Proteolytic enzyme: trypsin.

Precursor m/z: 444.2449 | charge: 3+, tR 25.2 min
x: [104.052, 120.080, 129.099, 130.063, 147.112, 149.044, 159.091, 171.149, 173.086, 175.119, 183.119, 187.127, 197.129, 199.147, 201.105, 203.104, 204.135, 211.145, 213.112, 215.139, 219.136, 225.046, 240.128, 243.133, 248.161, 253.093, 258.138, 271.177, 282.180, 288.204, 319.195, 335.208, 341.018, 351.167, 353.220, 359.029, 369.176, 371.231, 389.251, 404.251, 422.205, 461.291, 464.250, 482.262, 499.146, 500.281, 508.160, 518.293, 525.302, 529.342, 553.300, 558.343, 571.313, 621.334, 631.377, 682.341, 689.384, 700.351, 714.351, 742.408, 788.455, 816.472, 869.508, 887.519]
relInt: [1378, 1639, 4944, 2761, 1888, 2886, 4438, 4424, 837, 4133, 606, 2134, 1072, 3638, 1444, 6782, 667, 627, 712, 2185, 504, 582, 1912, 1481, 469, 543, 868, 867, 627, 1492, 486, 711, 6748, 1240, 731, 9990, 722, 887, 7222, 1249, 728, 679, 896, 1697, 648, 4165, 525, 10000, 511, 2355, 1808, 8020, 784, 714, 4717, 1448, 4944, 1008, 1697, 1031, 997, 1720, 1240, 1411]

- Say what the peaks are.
  175.119 [y1], 288.204 [y2], 389.251 [y3], 518.293 [y4], 631.377 [y5], 371.231 [b3], 571.313 [b5], 700.351 [b6], 271.177 [y2-NH3], 500.281 [y4-H2O], 742.408 [y6-H2O], 353.220 [b3-H2O], 482.262 [b4-H2O], 553.300 [b5-H2O], 682.341 [b6-H2O]

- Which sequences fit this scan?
  EKLEAELETIR
Estimated probability: 0.99
Not ruled out: none close

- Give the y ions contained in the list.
  y1, y2, y3, y4 and y5.